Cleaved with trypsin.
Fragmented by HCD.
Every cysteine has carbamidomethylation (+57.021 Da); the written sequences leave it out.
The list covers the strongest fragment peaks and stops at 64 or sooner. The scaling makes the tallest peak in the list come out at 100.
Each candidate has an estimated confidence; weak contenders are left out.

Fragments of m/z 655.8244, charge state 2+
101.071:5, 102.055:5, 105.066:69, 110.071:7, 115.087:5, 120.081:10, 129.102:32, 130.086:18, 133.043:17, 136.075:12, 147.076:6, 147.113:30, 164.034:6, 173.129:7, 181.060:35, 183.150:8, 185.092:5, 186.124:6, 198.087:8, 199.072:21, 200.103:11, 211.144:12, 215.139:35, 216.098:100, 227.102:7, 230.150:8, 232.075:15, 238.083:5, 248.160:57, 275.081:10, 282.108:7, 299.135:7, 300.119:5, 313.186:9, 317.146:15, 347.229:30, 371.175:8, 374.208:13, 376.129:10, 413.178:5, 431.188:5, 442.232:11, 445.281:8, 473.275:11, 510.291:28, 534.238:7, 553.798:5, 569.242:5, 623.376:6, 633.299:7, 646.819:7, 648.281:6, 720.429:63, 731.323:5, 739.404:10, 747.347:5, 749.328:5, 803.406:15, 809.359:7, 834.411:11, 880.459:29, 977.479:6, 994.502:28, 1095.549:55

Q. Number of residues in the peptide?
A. A total of 11 residues.

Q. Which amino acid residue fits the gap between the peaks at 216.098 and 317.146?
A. Here the gap is 101.048, a match for threonine (T) with its residue mass of 101.048.

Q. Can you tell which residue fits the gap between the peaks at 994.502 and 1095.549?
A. The difference is 101.047, which corresponds to threonine (T), residue mass 101.048.

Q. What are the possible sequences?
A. SQTNCPLYVTK (99%)

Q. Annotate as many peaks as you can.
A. 101.071 (Imm-Q); 129.102 (y1-H2O); 130.086 (y1-NH3); 133.043 (Imm-C(cam)); 136.075 (Imm-Y); 147.113 (y1); 183.150 (int(PL-CO)); 198.087 (b2-H2O); 199.072 (b2-NH3); 211.144 (int(PL)); 216.098 (b2); 230.150 (y2-H2O); 248.160 (y2); 275.081 (int(NC)); 299.135 (b3-H2O); 300.119 (b3-NH3); 317.146 (b3); 347.229 (y3); 371.175 (int(CPL)); 374.208 (int(PLY)); 376.129 (int(TNC)); 413.178 (b4-H2O); 431.188 (b4); 473.275 (int(PLYV)); 510.291 (y4); 534.238 (int(CPLY)); 623.376 (y5); 646.819 (precursor-H2O^2); 720.429 (y6); 880.459 (y7); 977.479 (y8-NH3); 994.502 (y8); 1095.549 (y9)